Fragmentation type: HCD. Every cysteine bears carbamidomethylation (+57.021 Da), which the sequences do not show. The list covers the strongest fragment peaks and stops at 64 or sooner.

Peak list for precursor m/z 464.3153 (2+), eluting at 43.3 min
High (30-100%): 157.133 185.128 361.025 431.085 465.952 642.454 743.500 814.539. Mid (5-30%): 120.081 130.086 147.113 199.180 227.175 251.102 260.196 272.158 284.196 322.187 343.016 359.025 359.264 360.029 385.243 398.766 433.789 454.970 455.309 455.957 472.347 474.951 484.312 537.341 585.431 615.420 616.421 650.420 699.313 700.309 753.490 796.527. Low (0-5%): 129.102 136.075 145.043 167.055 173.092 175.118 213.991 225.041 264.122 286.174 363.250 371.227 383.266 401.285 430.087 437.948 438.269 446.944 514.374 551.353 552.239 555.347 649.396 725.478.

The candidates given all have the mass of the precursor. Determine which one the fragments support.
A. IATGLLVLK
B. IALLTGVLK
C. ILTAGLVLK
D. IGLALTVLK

Best fit: A

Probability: 99%
Peak identities: [(743.500, "y(7)"), (814.539, "y(8)"), (157.133, "a(2)"), (185.128, "b(2)"), (642.454, "y(6)"), (398.766, "y(8)-H2O++"), (199.180, "int. LL-CO"), (796.527, "y(8)-H2O"), (385.243, "int. TGLL"), (260.196, "y(2)"), (147.113, "y(1)"), (359.264, "y(3)"), (455.309, "parent-H2O++"), (272.158, "int. TGL"), (650.420, "b(7)-H2O"), (472.347, "y(4)"), (585.431, "y(5)"), (130.086, "y(1)-NH3"), (227.175, "int. LL"), (284.196, "int. GLL"), (129.102, "y(1)-H2O"), (383.266, "int. GLLV"), (363.250, "y(7)-H2O++"), (286.174, "b(3)"), (173.092, "int. AT"), (551.353, "b(6)-H2O"), (438.269, "b(5)-H2O")]